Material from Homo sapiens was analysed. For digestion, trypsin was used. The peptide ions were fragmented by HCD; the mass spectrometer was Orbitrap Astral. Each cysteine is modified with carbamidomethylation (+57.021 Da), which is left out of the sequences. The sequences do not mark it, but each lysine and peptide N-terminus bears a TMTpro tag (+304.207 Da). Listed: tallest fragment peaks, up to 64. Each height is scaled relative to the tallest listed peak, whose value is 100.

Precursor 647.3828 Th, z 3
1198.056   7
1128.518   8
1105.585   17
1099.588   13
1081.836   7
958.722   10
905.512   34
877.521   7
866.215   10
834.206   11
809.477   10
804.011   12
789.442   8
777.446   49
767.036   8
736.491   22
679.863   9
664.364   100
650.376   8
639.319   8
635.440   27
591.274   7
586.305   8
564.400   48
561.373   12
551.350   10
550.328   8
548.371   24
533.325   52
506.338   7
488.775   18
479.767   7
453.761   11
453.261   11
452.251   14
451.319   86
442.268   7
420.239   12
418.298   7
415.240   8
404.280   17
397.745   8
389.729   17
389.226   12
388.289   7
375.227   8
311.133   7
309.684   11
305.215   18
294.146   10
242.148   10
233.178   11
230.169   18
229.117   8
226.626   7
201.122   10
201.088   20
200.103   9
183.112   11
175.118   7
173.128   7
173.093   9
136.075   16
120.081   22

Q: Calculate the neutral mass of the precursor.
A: The value is 1939.127 Da, the product of (m/z − 1.00728) and 3.

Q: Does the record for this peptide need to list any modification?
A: No, none.

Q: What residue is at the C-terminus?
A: Lysine, K.

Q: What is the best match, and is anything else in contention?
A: IDMLQAEVTALK [high, 99%]

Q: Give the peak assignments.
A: 664.364 -> b3, 451.319 -> y1, 533.325 -> b2, 777.446 -> b4, 564.400 -> y2, 905.512 -> b5, 635.440 -> y3, 736.491 -> y4, 201.088 -> internal AE, 305.215 -> intact tag, 1105.585 -> b7, 183.112 -> internal VT-H2O, 201.122 -> internal VT, 242.148 -> internal LQ, 173.093 -> internal TA, 200.103 -> internal QA, 229.117 -> internal EV, 173.128 -> internal VT-CO, 418.298 -> b1